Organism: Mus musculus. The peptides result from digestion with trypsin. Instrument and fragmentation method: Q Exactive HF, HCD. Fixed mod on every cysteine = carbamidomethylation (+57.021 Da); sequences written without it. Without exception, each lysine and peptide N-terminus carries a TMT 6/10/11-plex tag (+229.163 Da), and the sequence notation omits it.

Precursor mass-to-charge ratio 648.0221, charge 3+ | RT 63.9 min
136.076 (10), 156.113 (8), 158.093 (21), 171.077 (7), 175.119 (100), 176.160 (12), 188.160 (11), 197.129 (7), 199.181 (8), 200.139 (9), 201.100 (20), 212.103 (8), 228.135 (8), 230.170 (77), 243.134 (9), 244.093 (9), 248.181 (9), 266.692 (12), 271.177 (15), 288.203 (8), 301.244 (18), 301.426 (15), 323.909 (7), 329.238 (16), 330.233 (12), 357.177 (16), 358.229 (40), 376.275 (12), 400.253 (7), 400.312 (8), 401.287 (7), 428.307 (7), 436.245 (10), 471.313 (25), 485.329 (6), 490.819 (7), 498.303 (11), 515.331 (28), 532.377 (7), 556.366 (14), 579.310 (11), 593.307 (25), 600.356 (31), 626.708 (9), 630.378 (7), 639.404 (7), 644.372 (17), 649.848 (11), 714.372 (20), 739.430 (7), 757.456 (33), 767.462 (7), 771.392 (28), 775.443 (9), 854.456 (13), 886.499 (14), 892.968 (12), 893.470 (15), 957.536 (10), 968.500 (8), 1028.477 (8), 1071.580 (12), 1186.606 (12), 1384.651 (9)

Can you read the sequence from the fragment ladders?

Given a precursor m/z of 648.0221 and a charge of 3+, the neutral mass equals 1941.044 Da.

y series, C-terminal end first, starting from the mass of water plus a proton (19.018):
y1 175.119: +156.101 = R
y2 288.203: +113.084 = L/I
y3 401.287: +113.084 = L/I
y4 515.331: +114.044 = N
y5 644.372: +129.041 = E
y6 757.456: +113.084 = L/I
y7 886.499: +129.043 = E
y8 957.536: +71.037 = A
y9 1071.580: +114.044 = N
y10 1186.606: +115.026 = D
Delta mass, final y ion to intact peptide (MH+): 755.45 = a gap (residues unknown)

Beginning at a proton (1.007), read the b ions from the N-terminus:
b1 358.229: +357.222 = Q with the terminal +229.16
b2 471.313: +113.084 = L/I
b3 600.356: +129.043 = E

Given the precursor mass, the b ion at 600.356 and the y ion at 1186.606 break bonds that are 156.10 apart: R

The sequence assigned to this spectrum is QLERDNAELENLIR, and its computed mass is 1941.048 Da. These steps cannot tell L from I.

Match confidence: 0.99
Peak annotations: 175.119 y1 +R, 288.203 y2 +I, 401.287 y3 +L, 515.331 y4 +N, 644.372 y5 +E, 757.456 y6 +L, 886.499 y7 +E, 957.536 y8 +A, 1071.580 y9 +N, 1186.606 y10 +D, 358.229 b1 +Q, 471.313 b2 +L, 600.356 b3 +E, 436.245 b5 2+ +RD, 593.307 b8 2+ +NAE, 649.848 b9 2+ +L, 714.372 b10 2+ +E, 771.392 b11 2+ +N, 158.093 y1-NH3, 271.177 y2-NH3, 498.303 y4-NH3, 739.430 b4-NH3, 854.456 b5-NH3, 968.500 b6-NH3, 330.233 a1, 200.139 internal NL-CO, 228.135 internal NL, 243.134 internal LE, 244.093 internal EN, 357.177 internal LEN, 230.170 cleaved tag